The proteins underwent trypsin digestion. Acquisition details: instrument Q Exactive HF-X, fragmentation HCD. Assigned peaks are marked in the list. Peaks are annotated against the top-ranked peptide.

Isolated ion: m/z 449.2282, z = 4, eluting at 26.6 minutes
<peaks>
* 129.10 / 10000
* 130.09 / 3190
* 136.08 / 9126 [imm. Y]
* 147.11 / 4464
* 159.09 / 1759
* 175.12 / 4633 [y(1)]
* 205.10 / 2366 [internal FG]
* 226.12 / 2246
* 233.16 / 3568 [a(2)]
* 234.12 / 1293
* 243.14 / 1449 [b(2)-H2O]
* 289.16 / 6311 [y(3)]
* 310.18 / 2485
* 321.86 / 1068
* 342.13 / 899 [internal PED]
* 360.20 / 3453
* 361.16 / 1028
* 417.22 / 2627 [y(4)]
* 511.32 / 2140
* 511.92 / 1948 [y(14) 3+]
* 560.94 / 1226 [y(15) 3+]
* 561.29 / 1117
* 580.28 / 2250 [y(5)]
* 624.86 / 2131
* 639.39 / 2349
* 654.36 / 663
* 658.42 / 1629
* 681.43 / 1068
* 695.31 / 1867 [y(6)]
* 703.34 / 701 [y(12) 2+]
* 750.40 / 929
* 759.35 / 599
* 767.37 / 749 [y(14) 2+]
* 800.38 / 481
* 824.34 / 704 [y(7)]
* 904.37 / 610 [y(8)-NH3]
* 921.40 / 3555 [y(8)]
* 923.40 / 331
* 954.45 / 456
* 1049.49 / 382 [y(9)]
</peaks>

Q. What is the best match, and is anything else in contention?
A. IFGANKNKPEDYQGGR
Match confidence: near certain
Not ruled out: nothing close

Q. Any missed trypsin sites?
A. The peptide has 1, after K6.

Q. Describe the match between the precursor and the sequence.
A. -1.1 ppm, based on a calculated m/z of 449.2287.

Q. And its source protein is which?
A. Protein disulfide-isomerase A6 (Pdia6, Q922R8), residues 103 to 118.

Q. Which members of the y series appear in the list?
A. y1, y3, y4, y5, y6, y7, y8, y9, y12, y14 and y15.